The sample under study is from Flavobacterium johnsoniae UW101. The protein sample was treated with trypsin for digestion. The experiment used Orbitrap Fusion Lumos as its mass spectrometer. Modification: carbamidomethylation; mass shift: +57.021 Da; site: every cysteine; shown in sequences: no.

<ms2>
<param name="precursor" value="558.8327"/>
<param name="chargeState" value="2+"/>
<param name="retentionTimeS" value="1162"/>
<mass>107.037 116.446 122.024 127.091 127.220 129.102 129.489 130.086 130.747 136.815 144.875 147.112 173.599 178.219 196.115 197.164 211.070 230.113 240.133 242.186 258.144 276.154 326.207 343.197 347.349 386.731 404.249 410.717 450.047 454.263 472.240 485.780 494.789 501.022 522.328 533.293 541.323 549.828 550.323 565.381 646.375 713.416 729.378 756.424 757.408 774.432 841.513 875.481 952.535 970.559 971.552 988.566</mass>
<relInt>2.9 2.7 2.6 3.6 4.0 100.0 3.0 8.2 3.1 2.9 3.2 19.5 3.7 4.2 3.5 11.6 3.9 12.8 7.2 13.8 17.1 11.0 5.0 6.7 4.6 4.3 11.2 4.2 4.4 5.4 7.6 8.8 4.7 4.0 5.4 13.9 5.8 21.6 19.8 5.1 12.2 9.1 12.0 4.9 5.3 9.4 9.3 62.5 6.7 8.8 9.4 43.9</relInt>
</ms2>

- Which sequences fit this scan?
  KLTQIEKEK
Chance of being right: 0.99
Not ruled out: nothing close

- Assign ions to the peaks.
  129.102 [y1-H2O], 130.086 [y1-NH3], 147.112 [y1], 230.113 [int(TQ)], 242.186 [b2], 258.144 [y2-H2O], 276.154 [y2], 326.207 [b3-NH3], 343.197 [int(LTQ)], 404.249 [y3], 454.263 [b4-NH3], 472.240 [int(TQIE)], 485.780 [b8 2+], 494.789 [y8 2+], 533.293 [y4], 549.828 [precursor-H2O 2+], 550.323 [precursor-NH3 2+], 646.375 [y5], 713.416 [b6], 756.424 [y6-H2O], 757.408 [y6-NH3], 774.432 [y6], 841.513 [b7], 875.481 [y7], 952.535 [b8-H2O], 970.559 [b8], 988.566 [y8]

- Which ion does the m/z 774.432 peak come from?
  m/z 774.432 is labelled y6, which refers to the last 6 residues (QIEKEK), charge 1+.

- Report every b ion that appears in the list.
  b2, b6, b7 and b8.